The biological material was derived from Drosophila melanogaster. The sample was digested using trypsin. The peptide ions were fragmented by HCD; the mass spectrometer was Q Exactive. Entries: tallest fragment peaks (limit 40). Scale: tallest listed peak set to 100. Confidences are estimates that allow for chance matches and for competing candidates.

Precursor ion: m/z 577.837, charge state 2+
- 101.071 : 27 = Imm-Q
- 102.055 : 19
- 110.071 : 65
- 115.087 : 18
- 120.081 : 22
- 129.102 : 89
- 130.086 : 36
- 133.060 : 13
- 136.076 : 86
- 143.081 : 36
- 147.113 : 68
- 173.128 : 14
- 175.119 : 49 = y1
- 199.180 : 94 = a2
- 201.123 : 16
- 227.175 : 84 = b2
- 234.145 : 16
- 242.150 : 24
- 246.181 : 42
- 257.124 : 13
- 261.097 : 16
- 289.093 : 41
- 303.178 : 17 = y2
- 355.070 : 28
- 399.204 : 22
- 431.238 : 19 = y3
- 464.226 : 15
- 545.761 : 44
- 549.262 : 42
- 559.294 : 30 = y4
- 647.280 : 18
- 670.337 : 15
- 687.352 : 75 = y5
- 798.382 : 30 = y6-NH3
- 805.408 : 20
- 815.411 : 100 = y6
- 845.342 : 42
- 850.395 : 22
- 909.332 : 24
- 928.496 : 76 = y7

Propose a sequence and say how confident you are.
#1 LLIQQQQQR 0.99

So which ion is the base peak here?
The peak at m/z 815.411 is the ion y6, which here means the last 6 residues (QQQQQR), charge 1+.